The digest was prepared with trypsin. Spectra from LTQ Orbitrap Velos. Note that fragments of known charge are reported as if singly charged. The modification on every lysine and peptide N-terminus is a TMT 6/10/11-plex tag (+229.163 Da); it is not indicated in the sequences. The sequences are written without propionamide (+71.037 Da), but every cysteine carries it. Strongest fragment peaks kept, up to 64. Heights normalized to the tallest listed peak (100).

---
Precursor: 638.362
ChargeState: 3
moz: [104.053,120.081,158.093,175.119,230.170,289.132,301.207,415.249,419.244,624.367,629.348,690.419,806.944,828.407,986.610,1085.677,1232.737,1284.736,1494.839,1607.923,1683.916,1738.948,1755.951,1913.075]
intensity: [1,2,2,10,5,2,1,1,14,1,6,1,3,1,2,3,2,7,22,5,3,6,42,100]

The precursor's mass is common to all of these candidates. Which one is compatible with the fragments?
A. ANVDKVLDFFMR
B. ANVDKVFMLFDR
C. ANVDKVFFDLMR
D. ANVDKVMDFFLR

Answer: C
b and y ion matches: 11 for A, 11 for B, 15 for C and 10 for D.

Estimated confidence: near certain
Fragment annotation: 175.119 is y1 +R | 419.244 is y3 +LM | 828.407 is y6 +FFD | 1284.736 is y8 +KV | 806.944 is y11++ +NVD | 301.207 is b1 +A | 415.249 is b2 +N | 629.348 is b4 +VD | 986.610 is b5 +K | 1085.677 is b6 +V | 1232.737 is b7 +F | 690.419 is b8++ +F | 1494.839 is b9 +D | 1607.923 is b10 +L | 1738.948 is b11 +M | 158.093 is y1-NH3 | 289.132 is y2-NH3 | 1913.075 is p | 104.053 is imm(M) | 120.081 is imm(F) | 230.170 is intact tag